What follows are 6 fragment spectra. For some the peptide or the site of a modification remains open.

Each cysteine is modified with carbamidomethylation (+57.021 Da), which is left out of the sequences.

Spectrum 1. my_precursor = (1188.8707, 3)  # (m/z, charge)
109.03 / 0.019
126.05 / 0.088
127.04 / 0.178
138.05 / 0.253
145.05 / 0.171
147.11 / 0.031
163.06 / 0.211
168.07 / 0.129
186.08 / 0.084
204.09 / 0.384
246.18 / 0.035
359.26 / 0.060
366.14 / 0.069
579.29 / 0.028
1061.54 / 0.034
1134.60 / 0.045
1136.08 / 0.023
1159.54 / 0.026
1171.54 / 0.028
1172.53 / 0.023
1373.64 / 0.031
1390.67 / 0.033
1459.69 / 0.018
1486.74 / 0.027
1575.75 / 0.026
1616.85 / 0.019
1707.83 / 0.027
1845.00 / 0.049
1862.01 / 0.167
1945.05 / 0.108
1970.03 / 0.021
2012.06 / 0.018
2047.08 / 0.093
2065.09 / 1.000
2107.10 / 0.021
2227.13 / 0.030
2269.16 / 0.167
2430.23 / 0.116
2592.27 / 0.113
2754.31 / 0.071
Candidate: YTGTRPSNLAN(HexNAc2Hex8)NTILVK (probable, 90%)
Marked peaks: Y1 = 2065.09, HexNAc = 204.09, HexNAc fragment = 138.05, Y0 = 1862.01, HexNAc-2H2O = 168.07, Y3 = 2430.23, Y4 = 2592.27, HexNAc-H2O = 186.08, Y5 = 2754.31, HexHexNAc = 366.14, y3 = 359.26, y2 = 246.18, b10 = 1061.54, b13 = 1390.67, y1 = 147.11, b13-NH3 = 1373.64, b5 = 579.29, b14-NH3 = 1486.74, b15 = 1616.85

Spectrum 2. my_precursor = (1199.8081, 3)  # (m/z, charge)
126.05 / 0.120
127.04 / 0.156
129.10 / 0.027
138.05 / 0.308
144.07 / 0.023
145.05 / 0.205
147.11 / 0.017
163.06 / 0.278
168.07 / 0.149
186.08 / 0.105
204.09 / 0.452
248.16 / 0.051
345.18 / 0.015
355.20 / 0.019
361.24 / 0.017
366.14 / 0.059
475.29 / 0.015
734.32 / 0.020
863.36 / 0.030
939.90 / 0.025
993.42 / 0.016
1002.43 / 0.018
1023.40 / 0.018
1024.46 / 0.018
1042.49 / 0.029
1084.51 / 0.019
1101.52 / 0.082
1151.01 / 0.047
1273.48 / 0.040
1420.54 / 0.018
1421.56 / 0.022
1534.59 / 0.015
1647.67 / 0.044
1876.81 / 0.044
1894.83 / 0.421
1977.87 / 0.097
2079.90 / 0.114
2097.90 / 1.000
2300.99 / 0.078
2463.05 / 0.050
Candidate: KDTCTQECSYFN(HexNAc2Hex8)ITK (probable, 90%)
Marked peaks: Y1 = 2097.90, HexNAc = 204.09, Y0 = 1894.83, HexNAc fragment = 138.05, HexNAc-2H2O = 168.07, HexNAc-H2O = 186.08, Y2 = 2300.99, HexHexNAc = 366.14, y2 = 248.16, Y3 = 2463.05, Y2++ = 1151.01, b13 = 1647.67, b10 = 1273.48, b7 = 863.36, y1-H2O = 129.10, HexNAc fragment = 144.07, b6 = 734.32, b8 = 1023.40, b11 = 1420.54, y1 = 147.11, y3 = 361.24, b12 = 1534.59, b3 = 345.18, y4 = 475.29

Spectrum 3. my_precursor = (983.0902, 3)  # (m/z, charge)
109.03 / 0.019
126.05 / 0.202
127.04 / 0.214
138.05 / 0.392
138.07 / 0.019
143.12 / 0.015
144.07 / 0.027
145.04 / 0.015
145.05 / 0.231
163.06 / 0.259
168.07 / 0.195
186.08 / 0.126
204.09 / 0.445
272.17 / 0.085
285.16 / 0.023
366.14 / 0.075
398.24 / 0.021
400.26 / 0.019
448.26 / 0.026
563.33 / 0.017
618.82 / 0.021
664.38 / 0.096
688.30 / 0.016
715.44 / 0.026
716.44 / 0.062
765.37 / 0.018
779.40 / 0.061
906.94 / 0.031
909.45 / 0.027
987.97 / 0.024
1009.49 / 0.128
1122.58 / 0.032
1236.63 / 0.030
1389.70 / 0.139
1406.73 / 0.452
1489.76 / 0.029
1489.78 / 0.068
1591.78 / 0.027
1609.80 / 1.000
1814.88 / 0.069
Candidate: GLN(HexNAc2Hex7)LTEDTYKPR (probable, 90%)
Marked peaks: Y1 = 1609.80, Y0 = 1406.73, HexNAc = 204.09, HexNAc fragment = 138.05, HexNAc-2H2O = 168.07, y8 = 1009.49, HexNAc-H2O = 186.08, y5 = 664.38, y2 = 272.17, HexHexNAc = 366.14, y6 = 779.40, y9 = 1122.58, Y2++ = 906.94, y10 = 1236.63, HexNAc fragment = 144.07, Y3++ = 987.97, b3 = 285.16, y10++ = 618.82, b4 = 398.24, y3 = 400.26, y4 = 563.33, a2 = 143.12

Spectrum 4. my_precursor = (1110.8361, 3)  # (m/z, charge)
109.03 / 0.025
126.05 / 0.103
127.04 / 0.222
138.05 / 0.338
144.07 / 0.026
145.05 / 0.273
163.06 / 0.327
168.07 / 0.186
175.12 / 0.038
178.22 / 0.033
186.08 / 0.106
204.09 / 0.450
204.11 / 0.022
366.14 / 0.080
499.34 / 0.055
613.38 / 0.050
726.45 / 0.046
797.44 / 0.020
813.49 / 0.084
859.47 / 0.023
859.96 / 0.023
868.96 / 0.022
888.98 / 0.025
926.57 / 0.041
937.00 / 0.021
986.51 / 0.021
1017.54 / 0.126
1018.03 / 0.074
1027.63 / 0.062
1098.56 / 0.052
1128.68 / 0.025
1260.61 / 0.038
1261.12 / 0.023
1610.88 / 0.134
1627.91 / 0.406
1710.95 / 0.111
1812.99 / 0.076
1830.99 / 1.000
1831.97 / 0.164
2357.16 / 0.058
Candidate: LSQGN(HexNAc2Hex8)TTLSINPVKR (probable, 90%)
Marked peaks: Y1 = 1830.99, HexNAc = 204.09, Y0 = 1627.91, HexNAc fragment = 138.05, HexNAc-2H2O = 168.07, Y2++ = 1017.54, HexNAc-H2O = 186.08, y7 = 813.49, HexHexNAc = 366.14, y9 = 1027.63, y4 = 499.34, Y3++ = 1098.56, y5 = 613.38, y6 = 726.45, y8 = 926.57, y1 = 175.12, Y5++ = 1260.61, HexNAc fragment = 144.07, y10 = 1128.68

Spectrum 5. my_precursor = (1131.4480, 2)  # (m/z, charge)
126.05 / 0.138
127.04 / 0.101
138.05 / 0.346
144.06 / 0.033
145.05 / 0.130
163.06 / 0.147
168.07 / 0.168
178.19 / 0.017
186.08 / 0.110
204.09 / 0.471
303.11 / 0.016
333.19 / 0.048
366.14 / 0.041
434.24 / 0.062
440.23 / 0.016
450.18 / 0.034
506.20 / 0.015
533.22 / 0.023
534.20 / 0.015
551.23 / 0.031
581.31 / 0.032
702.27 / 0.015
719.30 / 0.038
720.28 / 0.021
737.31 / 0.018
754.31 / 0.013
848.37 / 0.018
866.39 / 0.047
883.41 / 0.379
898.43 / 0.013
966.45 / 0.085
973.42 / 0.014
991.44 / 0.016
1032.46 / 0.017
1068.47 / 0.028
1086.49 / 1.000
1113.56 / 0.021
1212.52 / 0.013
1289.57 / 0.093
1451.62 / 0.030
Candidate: GMN(HexNAc2Hex6)FTWK (probable, 90%)
Marked peaks: Y1 = 1086.49, HexNAc = 204.09, Y0 = 883.41, HexNAc fragment = 138.05, HexNAc-2H2O = 168.07, HexNAc-H2O = 186.08, Y2 = 1289.57, y3 = 434.24, y2 = 333.19, HexHexNAc = 366.14, b6-H2O = 719.30, b4 = 450.18, HexNAc fragment = 144.06, y4 = 581.31, b5 = 551.23, Y3 = 1451.62, b5-H2O = 533.22, b6-NH3 = 720.28, b6 = 737.31, b3 = 303.11, b5-NH3 = 534.20

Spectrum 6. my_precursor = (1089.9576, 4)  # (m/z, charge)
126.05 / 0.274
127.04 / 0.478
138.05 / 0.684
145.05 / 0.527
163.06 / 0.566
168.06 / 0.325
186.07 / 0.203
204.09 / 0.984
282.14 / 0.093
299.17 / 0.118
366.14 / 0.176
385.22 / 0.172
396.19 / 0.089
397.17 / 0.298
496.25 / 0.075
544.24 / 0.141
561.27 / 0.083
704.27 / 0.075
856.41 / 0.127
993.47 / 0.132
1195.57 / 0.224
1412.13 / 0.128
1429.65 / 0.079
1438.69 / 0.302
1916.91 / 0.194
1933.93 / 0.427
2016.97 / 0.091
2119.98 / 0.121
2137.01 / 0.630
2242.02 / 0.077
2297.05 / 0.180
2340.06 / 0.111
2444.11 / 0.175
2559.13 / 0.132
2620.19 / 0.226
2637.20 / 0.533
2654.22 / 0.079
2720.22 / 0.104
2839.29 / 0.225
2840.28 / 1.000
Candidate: no reliable match

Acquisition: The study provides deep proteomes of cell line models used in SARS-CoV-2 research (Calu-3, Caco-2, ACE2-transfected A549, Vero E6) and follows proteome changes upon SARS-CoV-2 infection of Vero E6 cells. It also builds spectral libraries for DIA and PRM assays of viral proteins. For digestion, trypsin was used. Run on Orbitrap Fusion Lumos.